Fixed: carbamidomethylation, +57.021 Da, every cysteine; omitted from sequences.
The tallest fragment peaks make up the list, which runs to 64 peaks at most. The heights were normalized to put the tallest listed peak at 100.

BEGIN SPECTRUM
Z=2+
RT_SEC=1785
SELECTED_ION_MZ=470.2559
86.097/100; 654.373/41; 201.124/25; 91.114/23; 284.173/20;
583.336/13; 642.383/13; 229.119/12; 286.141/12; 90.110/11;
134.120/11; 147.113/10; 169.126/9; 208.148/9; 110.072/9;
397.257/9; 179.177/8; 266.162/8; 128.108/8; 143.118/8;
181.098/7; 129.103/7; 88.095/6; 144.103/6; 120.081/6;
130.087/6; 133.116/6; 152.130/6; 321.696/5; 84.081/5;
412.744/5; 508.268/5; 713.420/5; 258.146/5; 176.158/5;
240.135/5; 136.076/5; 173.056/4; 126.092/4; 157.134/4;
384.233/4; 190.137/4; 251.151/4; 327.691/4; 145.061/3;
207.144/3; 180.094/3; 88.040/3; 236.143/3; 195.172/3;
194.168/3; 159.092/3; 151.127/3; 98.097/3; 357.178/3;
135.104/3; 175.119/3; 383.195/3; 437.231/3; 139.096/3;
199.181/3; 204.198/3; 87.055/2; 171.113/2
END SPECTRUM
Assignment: DGIAWLHK 99%
Modified residues: none
Molecular formula: C44H66N12O11
Precursor error: -0.2 ppm
Bond coverage: 7 of 7
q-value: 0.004
Residues whose order the peaks leave open: none
Fragment matches: 86.097 -> immonium L/I, 654.373 -> y5, 284.173 -> y2, 583.336 -> y4, 286.141 -> b3, 147.113 -> y1, 110.072 -> immonium H, 397.257 -> y3, 266.162 -> y2-H2O, 143.118 -> internal GI-CO, 129.103 -> y1-H2O, 130.087 -> y1-NH3, 84.081 -> immonium K-NH3, 412.744 -> y7²⁺, 508.268 -> internal AWLH, 258.146 -> a3, 173.056 -> b2, 384.233 -> y6²⁺, 251.151 -> internal LH, 327.691 -> y5²⁺, 145.061 -> a2, 88.040 -> a1, 159.092 -> immonium W, 357.178 -> b4, 437.231 -> internal WLH, 171.113 -> internal GI

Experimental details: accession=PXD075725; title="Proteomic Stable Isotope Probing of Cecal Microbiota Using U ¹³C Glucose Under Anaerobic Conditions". Experimental condition: organism: mouse cecal microbiota; treatment: 100% U-13C glucose labelling; medium: deoxygenated M9 medium with 0.3 g/L sodium thioglycolate; setting: anaerobic incubation. Enzyme used for proteolysis: trypsin. For these measurements the instrument was Orbitrap Fusion Lumos and fragmentation was done by HCD.